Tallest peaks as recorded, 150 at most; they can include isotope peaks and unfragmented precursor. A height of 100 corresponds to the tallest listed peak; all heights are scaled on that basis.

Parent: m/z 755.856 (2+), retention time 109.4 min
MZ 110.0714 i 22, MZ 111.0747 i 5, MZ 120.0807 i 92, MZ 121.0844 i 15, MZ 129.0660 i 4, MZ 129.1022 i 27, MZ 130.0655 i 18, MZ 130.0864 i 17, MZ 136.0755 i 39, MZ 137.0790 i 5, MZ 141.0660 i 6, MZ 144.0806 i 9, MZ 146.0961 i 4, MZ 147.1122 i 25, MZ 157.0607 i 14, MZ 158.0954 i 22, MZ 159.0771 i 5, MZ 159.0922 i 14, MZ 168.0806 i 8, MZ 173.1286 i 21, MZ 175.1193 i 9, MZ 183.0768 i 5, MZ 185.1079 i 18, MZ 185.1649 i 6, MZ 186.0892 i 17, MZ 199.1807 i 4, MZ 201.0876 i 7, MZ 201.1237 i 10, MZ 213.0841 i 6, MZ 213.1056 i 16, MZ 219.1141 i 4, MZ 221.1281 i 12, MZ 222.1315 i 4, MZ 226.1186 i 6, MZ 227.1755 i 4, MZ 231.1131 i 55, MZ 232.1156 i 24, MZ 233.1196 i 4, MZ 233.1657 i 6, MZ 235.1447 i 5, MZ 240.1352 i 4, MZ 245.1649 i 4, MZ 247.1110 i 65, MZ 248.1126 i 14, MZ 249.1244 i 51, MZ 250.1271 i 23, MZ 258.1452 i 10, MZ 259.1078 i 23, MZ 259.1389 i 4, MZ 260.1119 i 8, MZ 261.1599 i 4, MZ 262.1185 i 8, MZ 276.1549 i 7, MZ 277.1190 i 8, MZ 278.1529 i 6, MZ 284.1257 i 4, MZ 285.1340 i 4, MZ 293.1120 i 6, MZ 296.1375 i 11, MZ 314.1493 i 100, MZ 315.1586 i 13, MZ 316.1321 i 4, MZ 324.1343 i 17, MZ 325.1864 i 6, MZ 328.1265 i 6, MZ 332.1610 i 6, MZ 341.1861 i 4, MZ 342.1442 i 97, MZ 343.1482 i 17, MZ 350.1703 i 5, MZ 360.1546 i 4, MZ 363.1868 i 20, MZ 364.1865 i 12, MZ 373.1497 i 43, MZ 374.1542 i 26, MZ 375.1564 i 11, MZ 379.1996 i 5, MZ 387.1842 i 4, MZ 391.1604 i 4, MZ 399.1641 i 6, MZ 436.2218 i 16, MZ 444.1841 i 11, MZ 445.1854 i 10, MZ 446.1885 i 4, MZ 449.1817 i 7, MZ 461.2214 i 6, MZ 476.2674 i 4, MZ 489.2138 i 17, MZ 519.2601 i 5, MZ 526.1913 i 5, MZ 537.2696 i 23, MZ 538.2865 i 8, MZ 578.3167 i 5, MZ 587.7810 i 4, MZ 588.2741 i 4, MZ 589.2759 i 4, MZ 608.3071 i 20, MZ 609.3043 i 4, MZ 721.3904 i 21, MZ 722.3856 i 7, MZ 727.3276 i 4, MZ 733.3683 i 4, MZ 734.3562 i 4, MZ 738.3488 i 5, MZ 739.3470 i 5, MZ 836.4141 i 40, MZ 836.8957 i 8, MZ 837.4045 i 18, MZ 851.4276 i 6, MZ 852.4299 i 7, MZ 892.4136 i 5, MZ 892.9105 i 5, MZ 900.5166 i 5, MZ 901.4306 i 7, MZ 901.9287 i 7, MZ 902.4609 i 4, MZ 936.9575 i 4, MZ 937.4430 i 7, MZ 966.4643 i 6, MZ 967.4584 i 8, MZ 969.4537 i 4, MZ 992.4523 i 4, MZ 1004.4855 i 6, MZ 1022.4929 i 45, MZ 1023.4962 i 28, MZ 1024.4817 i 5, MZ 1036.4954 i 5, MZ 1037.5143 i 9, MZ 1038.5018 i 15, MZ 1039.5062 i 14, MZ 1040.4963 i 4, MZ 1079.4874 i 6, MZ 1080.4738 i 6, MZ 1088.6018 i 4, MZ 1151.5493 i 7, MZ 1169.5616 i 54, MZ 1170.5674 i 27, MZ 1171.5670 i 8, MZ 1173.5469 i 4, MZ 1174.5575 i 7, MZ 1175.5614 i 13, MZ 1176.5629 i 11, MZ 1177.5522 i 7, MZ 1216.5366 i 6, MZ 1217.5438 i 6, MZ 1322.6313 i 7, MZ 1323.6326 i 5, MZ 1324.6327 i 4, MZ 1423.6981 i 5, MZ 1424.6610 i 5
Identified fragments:
314.1493 a(2)
342.1442 b(2)
120.0807 immonium F
1169.5616 y(10)
1022.4929 y(9)
836.4141 y(8)
1023.4962 y(9) iso1
129.1022 y(1)-H2O
1170.5674 y(10) iso1
147.1122 y(1)
537.2696 y(5)
721.3904 y(7)
608.3071 y(6)
130.0864 y(1)-NH3
489.2138 b(3)
324.1343 b(2)-H2O
343.1482 b(2) iso1
436.2218 y(4)
121.0844 immonium F iso1
159.0922 immonium W
1171.5670 y(10) iso2
449.1817 FWD internal
1151.5493 y(10)-H2O
141.0660 TG-H2O internal
461.2214 a(3)
1004.4855 y(9)-H2O
278.1529 y(2)
379.1996 y(3)
519.2601 y(5)-H2O
159.0771 TG internal
Hits:
1. [Delta:H(2)C(2)]-EWFWDLATGTMK, 0.85
Modified residues: an acetaldehyde adduct on the N-terminus
Monoisotopic mass: 1509.6962 Da
Matched intensity: 40%
Protein: Hemopexin (HPX, P02790)
Organism: Homo sapiens
Observed mass: 1509.697 Da
Stretches of unproven order: E1-W2

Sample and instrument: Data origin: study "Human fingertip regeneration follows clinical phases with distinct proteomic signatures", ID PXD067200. Organism(s): Homo sapiens. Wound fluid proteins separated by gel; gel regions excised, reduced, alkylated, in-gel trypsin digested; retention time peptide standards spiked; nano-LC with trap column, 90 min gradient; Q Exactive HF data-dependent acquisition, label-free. Conditions of this sample: material: wound fluid; clinical group: fingertip amputation wound; treatment: silicone finger cap. The peptides come from proteins digested with trypsin. Acquisition was done on Q Exactive HF.